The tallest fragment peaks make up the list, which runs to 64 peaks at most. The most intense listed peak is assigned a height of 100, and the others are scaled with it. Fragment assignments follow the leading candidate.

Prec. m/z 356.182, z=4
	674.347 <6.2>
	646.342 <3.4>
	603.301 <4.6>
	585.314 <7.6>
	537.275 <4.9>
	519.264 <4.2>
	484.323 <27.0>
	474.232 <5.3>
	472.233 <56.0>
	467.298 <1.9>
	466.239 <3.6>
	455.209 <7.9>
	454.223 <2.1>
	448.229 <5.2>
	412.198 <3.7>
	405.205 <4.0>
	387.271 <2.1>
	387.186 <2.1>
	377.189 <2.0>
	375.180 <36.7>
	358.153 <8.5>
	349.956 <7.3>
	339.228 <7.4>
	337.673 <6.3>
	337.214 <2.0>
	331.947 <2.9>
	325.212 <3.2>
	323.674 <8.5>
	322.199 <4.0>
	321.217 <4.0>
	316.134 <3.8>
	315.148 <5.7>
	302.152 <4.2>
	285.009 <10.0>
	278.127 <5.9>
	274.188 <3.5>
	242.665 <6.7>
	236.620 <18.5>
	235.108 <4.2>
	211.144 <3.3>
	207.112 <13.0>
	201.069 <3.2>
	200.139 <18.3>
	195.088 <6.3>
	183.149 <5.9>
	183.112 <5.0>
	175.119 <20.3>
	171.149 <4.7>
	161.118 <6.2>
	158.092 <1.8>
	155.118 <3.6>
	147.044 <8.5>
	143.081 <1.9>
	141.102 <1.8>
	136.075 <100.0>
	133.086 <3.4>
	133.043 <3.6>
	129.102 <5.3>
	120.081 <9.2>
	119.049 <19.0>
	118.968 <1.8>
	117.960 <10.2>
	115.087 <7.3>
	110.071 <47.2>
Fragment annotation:
  110.07 imm(H)
  115.09 int(AA-CO)
  136.08 imm(Y)
  143.08 int(AA)
  158.09 y1-NH3
  175.12 y1
  183.15 int(LP-CO)
  195.09 int(GH)
  201.07 int(PC)
  207.11 a2
  211.14 int(LP)
  235.11 b2
  236.62 y4++
  278.13 y2
  358.15 y3-NH3
  375.18 y3
  454.22 y4-H2O
  455.21 y4-NH3
  472.23 y4
  585.31 y5
Possible sequences:
- YAAGHTVHLPPCR | almost certain, 99%
Molecular formula: C63H96N20O16S
Intensity explained: 58%
Backbone bonds with an ion: 6 of 12
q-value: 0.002
Species: Homo sapiens
Measured neutral mass: 1420.699 Da
Order taken from the database: Y1-A2, A3-H8

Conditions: The sample was prepared from Homo sapiens. The digesting enzyme was trypsin. Instrument: Q Exactive, HCD.